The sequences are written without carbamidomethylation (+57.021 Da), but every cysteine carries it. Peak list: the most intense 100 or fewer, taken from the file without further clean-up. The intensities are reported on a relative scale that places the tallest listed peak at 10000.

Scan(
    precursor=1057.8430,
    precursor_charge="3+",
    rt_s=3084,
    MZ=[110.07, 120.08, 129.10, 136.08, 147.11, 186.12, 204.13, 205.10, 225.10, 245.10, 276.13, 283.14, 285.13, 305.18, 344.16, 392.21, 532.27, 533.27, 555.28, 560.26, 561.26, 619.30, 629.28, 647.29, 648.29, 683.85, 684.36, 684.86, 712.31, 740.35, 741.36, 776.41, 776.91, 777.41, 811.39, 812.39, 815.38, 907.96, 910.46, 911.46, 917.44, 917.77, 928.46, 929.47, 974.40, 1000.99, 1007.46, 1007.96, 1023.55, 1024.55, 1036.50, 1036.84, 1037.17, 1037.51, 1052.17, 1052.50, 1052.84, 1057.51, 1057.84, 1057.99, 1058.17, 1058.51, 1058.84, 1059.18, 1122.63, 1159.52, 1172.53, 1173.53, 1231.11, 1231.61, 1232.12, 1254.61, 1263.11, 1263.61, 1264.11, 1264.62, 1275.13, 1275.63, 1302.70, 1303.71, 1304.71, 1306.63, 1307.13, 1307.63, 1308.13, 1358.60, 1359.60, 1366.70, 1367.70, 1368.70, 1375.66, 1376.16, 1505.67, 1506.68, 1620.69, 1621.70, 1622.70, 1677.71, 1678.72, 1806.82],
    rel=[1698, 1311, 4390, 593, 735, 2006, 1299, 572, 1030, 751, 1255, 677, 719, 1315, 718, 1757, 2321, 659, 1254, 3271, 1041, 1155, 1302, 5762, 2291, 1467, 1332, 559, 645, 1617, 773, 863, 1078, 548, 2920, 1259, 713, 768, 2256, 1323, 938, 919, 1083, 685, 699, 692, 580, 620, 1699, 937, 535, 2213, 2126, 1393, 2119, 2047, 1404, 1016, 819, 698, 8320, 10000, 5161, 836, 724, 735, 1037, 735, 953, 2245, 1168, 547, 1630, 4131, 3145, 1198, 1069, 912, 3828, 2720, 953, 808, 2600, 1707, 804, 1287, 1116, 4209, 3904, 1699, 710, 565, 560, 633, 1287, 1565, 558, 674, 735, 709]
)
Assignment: FGAFHSPALEDADFDGKPM(+15.99)VLVAGQYSTGK
Assignment confidence: very strong, 99%
Could also be: none
Molecular formula: C143H211N35O45S
Theoretical neutral mass: 3170.5019 Da
Error: +1.7 ppm
Explained intensity: 69%
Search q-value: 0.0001
Source protein: EH domain-containing protein 2 (EHD2, Q9NZN4)
Position in protein: 42-71
Protein's organism: Homo sapiens
Neutral mass: 3170.507 Da
Stretches of unproven order: F1-G2, F4-H5, P7-A8, E10-D11, A12-D13, P18-V20, G24-Q25
Fragment annotation:
m/z 647.29: b6+
m/z 129.10: y1-H2O+
m/z 1366.70: y13+
m/z 1263.61: y24++ isotope
m/z 1367.70: y13+ isotope
m/z 1302.70: y13-CH4SO+
m/z 560.26: b5+
m/z 1264.11: y24++ 2nd isotope
m/z 811.39: y8+
m/z 1303.71: y13-CH4SO+ isotope
m/z 532.27: a5+
m/z 648.29: b6+ isotope
m/z 910.46: y9+
m/z 1231.61: y24-CH4SO++ isotope
m/z 1052.17: prec-NH3+++
m/z 1052.50: prec-NH3+++ isotope
m/z 186.12: y2-H2O+
m/z 392.21: y4+
m/z 1023.55: y10+
m/z 1368.70: y13+ 2nd isotope
m/z 110.07: imm H
m/z 1263.11: y24++
m/z 740.35: y7+
m/z 1621.70: b15+ isotope
m/z 683.85: y13++
m/z 1052.84: prec-NH3+++ 2nd isotope
m/z 684.36: y13++ isotope
m/z 911.46: y9+ isotope
m/z 305.18: y3+
m/z 120.08: imm F
m/z 629.28: b6-H2O+
m/z 204.13: y2+
m/z 1358.60: b13+
m/z 1620.69: b15+
m/z 812.39: y8+ isotope
m/z 276.13: b3+
m/z 555.28: y5+
m/z 1264.62: y24++ 3rd isotope
m/z 1232.12: y24-CH4SO++ 2nd isotope
m/z 619.30: a6+
m/z 1359.60: b13+ isotope
m/z 928.46: b9+
m/z 776.91: y15++ isotope
m/z 561.26: b5+ isotope
m/z 1172.53: b11+
m/z 225.10: internal HS
m/z 1231.11: y24-CH4SO++
m/z 1304.71: y13-CH4SO+ 2nd isotope
m/z 1024.55: y10+ isotope
m/z 776.41: y15++
m/z 1057.84: prec+++
m/z 1306.63: y25++
m/z 741.36: y7+ isotope
m/z 245.10: internal PM(+15.99)
m/z 1678.72: b16+ isotope
m/z 147.11: y1+
m/z 1173.53: b11+ isotope
m/z 285.13: internal FH
m/z 344.16: internal PM(+15.99)V
m/z 815.38: b8+
m/z 929.47: b9+ isotope
m/z 1677.71: b16+
m/z 533.27: a5+ isotope
m/z 1506.68: b14+ isotope
m/z 136.08: imm Y
m/z 205.10: b2+
m/z 1505.67: b14+
m/z 684.86: y13++ 2nd isotope
m/z 1622.70: b15+ 2nd isotope
m/z 777.41: y15++ 2nd isotope
m/z 1254.61: y24-NH3++
m/z 1036.50: prec-CH4SO+++

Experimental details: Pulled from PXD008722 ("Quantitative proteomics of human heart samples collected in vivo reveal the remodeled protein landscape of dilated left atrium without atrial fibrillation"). Species sampled: Homo sapiens. Sample conditions: material: right atrium biopsy; clinical group: mitral valve regurgitation; fraction: 12. Protease for the digest: trypsin. Run on Q Exactive, fragmented with HCD.